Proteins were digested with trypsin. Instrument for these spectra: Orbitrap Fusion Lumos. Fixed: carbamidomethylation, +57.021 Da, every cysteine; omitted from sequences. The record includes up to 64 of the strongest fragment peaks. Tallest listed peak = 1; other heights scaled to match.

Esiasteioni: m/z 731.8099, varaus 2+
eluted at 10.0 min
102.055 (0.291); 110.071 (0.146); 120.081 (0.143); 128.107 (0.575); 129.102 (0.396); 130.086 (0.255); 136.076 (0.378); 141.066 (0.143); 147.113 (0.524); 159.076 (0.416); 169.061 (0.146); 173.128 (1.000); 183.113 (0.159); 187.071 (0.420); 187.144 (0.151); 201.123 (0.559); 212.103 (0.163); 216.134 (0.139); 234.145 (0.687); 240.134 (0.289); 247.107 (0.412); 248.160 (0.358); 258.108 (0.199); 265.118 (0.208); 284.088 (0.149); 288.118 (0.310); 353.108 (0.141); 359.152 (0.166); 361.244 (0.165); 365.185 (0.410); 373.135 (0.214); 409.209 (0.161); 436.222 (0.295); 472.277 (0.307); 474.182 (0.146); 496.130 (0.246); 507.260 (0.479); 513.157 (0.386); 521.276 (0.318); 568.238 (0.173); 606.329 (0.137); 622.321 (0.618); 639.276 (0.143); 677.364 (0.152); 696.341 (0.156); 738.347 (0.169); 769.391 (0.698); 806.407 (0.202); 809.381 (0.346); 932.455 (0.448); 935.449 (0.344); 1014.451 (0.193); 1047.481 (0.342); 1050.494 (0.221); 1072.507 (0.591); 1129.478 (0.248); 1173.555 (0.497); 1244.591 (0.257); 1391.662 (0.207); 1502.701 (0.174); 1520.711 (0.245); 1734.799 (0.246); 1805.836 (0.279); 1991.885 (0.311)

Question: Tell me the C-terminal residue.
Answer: Lysine, symbol K.

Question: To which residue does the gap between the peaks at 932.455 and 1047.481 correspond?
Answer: With a residue mass of 115.027, aspartate (D) matches the gap of 115.026.

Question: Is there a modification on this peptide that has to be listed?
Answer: No.

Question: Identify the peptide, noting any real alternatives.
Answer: EGDNDYFTCITK, probability 99%

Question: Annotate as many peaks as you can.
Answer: y6 769.391; y5 622.321; y1 147.113; y7 932.455; b2 187.071; a2 159.076; y1-H2O 129.102; b5-H2O 513.157; immonium Y 136.076; y2 248.160; y8 1047.481; y4 521.276; a1 102.055; y1-NH3 130.086; y3 361.244; b3-H2O 284.088; b2-H2O 169.061; immonium F 120.081

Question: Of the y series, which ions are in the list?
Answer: y1, y2, y3, y4, y5, y6, y7 and y8.

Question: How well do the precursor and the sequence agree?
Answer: Theoretical m/z 731.8114; mass error -2.0 ppm.

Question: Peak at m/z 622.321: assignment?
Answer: For m/z 622.321, the assignment is y5: the last 5 residues (TCITK), charge 1+.